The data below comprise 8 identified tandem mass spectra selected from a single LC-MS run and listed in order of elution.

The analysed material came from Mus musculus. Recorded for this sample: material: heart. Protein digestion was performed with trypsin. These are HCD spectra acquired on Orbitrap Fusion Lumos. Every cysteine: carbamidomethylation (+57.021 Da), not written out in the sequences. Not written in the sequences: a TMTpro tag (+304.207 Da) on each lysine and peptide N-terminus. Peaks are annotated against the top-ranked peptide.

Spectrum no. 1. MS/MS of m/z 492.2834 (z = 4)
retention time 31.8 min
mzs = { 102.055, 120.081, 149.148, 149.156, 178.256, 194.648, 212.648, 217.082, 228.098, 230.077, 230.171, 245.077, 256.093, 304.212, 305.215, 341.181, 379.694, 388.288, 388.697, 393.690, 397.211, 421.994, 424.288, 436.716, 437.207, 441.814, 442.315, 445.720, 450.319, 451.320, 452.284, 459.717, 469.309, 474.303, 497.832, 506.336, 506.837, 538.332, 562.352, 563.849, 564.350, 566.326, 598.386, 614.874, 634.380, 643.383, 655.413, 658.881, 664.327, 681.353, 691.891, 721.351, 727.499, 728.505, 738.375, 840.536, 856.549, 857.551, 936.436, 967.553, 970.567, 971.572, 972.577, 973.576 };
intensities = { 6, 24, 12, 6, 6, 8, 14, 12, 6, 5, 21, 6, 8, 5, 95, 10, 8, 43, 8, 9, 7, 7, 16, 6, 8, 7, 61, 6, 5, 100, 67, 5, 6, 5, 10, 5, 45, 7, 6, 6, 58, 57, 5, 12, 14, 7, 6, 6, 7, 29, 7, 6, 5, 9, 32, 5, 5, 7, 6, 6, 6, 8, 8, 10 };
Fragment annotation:
102.06	immonium E
120.08	immonium F
217.08	int. TD
230.08	int. ND
245.08	int. DE
305.22	cleaved tag
424.29	a1
442.32	y2++
451.32	y1
452.28	b1
497.83	y3-H2O++
506.84	y3++
538.33	a2
562.35	int. EK
564.35	y4++
566.33	b2
614.87	y5++
634.38	y6-H2O++
643.38	y6++
664.33	b3-NH3
681.35	b3
691.89	y7-H2O++
721.35	b4-NH3
738.38	b4
936.44	b6-H2O
ID: FNDGTDEKK
P(correct): 0.99

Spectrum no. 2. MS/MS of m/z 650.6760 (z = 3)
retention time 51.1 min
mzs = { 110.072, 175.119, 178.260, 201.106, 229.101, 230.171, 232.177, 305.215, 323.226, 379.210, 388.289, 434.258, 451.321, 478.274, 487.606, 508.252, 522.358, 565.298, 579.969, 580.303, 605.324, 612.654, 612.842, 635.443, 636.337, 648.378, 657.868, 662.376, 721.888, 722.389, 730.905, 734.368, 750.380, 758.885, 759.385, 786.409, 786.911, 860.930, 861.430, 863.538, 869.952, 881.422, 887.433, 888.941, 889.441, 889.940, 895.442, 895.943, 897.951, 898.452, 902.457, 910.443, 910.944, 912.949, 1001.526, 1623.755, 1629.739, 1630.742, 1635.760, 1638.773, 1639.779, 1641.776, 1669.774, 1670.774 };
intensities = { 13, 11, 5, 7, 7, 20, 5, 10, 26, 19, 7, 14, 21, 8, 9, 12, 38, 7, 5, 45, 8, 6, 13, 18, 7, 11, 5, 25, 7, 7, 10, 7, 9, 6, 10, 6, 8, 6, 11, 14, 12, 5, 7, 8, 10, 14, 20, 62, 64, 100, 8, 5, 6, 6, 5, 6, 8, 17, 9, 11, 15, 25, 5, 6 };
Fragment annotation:
175.12	y1
305.22	cleaved tag
379.21	y3
434.26	b1
508.25	y4
565.30	b2
636.34	b3
721.89	b7++
722.39	a4
750.38	b4
758.89	y10++
759.39	y10++ isotope
786.41	b8++
786.91	b8++ isotope
881.42	b5
ID: EMANMKEEFGR
P(correct): 0.90

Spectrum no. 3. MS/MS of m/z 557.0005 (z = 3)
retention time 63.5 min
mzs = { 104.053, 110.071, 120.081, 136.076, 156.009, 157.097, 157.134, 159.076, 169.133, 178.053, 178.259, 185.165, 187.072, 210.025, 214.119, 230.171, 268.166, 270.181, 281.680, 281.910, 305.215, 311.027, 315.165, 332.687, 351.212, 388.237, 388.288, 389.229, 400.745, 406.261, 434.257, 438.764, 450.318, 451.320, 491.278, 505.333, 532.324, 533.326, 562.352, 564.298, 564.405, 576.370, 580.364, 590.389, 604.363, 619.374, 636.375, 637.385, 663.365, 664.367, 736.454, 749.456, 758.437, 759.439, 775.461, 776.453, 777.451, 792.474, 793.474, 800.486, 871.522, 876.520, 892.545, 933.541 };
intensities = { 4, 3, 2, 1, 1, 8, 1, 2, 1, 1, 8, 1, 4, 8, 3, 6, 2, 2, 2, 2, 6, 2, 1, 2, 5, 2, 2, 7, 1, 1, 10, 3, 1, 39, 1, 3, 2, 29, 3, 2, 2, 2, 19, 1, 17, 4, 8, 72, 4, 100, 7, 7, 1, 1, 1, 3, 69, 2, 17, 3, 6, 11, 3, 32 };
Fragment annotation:
104.05	immonium M
157.10	int. VG
159.08	int. GE-CO
187.07	int. GE
214.12	int. GVG
270.18	int. IVG
281.68	y2-H2O++
305.22	cleaved tag
388.24	y5-H2O++
406.26	a1
434.26	b1
451.32	y1
505.33	a2
533.33	b2
562.35	y2-H2O
580.36	y2
619.37	y3-H2O
636.38	a3
637.39	y3
664.37	b3
736.45	y4
749.46	a4
759.44	b4-H2O
775.46	y5-H2O
776.45	y5-NH3
777.45	b4
793.47	y5
876.52	b5
892.55	y6
933.54	b6
ID: EVMIVGVGEK
P(correct): 0.99

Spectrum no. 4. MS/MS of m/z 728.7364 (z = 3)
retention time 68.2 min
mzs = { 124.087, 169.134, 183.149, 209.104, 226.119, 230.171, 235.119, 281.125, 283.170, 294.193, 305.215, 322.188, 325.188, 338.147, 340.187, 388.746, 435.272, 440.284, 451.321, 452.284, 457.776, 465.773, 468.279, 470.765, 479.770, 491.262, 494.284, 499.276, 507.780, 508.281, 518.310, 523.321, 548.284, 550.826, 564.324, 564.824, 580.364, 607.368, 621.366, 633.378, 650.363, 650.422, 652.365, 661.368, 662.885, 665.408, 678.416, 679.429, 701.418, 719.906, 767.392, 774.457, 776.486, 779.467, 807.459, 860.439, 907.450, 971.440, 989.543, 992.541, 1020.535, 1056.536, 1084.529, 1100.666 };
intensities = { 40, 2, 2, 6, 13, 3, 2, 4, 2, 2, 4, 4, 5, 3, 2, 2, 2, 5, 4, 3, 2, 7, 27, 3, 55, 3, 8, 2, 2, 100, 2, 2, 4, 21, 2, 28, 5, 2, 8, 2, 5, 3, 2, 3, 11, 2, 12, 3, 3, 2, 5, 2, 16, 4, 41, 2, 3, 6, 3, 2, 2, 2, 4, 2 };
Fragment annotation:
305.22	cleaved tag
388.75	y4++
451.32	y1
452.28	b1
523.32	b2
580.36	y2
652.37	b3
679.43	y3
767.39	b4
776.49	y4
907.45	b6-CH4SO
971.44	b6
1020.54	b7-CH4SO
1056.54	a7
1084.53	b7
1100.67	y7
ID: FAEDM(ox)GIPQVPVEK
P(correct): 0.90

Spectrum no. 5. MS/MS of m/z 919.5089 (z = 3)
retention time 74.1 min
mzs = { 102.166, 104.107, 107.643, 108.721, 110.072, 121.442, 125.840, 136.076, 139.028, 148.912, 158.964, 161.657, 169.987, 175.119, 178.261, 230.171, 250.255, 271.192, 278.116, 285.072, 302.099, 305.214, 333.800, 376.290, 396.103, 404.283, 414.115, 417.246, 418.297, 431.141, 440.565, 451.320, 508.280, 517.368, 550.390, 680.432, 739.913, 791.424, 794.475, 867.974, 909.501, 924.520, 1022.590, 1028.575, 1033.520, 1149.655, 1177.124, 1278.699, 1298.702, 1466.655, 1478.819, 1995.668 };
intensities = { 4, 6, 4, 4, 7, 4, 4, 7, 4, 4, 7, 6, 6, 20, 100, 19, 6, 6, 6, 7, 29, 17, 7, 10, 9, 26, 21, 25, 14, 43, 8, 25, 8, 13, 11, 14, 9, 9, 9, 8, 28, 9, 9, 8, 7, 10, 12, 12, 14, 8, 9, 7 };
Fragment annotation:
136.08	immonium Y
175.12	y1
305.21	cleaved tag
376.29	a1
404.28	b1
417.25	y3
517.37	b2
680.43	b3
739.91	y10++
794.48	b4
867.97	y13++
909.50	b5
924.52	y14++
1022.59	b6
1149.66	y7
1177.12	y18++
1278.70	b9
1478.82	b11
ID: VLYNDLGAQVTEGKQDLER
P(correct): 0.99

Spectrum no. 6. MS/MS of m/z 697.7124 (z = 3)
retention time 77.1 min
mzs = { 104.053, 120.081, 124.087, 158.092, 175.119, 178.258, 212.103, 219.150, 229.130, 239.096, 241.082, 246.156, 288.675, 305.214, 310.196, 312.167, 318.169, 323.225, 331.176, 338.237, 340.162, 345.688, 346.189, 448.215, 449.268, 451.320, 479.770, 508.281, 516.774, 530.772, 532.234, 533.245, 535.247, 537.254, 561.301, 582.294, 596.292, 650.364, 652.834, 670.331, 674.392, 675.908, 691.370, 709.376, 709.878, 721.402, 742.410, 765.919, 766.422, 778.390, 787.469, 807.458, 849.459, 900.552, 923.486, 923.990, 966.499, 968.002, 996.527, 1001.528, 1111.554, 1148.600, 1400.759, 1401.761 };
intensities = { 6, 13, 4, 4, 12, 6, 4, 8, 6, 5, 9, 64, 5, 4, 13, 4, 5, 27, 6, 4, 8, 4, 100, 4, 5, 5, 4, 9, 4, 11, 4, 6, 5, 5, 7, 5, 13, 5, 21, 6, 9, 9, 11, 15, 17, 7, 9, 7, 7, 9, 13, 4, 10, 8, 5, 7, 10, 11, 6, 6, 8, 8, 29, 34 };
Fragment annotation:
104.05	immonium M
158.09	y1-NH3
175.12	y1
229.13	y2-NH3
246.16	y2
288.68	b2++
305.21	cleaved tag
346.19	b3++
448.22	y4
530.77	b7++
561.30	y5
596.29	b8++
652.83	b9++
691.37	b3
709.38	b10++
709.88	b10++ isotope
765.92	b11++
766.42	b11++ isotope
787.47	y7
900.55	y8
923.49	b14++
923.99	b14++ isotope
1400.76	y13
1401.76	y13 isotope
ID: RDDPSGQMLLLLSDAR
P(correct): 0.99

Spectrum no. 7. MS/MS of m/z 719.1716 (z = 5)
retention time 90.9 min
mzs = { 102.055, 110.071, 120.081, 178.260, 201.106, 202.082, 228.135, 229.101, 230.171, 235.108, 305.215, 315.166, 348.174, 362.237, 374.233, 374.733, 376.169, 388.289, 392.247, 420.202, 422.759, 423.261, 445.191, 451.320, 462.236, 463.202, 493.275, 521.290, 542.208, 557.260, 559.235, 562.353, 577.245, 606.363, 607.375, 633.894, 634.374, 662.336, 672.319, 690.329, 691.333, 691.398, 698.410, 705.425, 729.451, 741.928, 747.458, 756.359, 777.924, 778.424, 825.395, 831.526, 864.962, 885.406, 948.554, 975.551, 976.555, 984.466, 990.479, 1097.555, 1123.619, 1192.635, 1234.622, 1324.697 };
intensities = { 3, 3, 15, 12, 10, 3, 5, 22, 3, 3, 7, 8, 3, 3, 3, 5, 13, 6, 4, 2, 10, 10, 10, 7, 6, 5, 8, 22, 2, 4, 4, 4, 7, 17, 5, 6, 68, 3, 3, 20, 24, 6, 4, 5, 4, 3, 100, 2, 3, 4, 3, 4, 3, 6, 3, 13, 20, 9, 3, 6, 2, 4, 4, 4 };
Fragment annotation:
102.06	immonium E
110.07	immonium H
305.22	cleaved tag
362.24	b1
420.20	y3
493.28	b2
557.26	y4
606.36	b3
633.89	b6++
698.41	b7++
705.43	b4
741.93	b8++
756.36	y6
825.40	y14++
864.96	b10++
885.41	y7
984.47	y8
1097.56	y9
1234.62	y10
ID: GMLVEKESMDTIDQATHLVEQAHNMR
P(correct): 0.90

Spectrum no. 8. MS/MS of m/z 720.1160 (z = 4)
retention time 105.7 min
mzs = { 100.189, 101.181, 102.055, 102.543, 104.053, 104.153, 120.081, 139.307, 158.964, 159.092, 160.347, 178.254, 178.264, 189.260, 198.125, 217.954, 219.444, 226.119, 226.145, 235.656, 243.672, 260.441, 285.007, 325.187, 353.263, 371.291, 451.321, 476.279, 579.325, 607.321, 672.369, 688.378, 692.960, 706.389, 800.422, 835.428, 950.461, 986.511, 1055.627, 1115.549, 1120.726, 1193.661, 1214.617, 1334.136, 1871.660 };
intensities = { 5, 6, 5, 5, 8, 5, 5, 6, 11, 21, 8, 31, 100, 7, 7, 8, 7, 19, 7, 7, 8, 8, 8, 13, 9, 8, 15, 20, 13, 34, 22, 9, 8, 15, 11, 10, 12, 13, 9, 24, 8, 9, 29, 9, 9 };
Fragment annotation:
102.06	immonium E
104.05	immonium M
120.08	immonium F
159.09	immonium W
451.32	y1
476.28	b2
579.33	a3
607.32	b3
688.38	b4-H2O
706.39	b4
835.43	b5
950.46	b6
ID: NGMVEDWDSFQAILDHTYK
P(correct): 0.90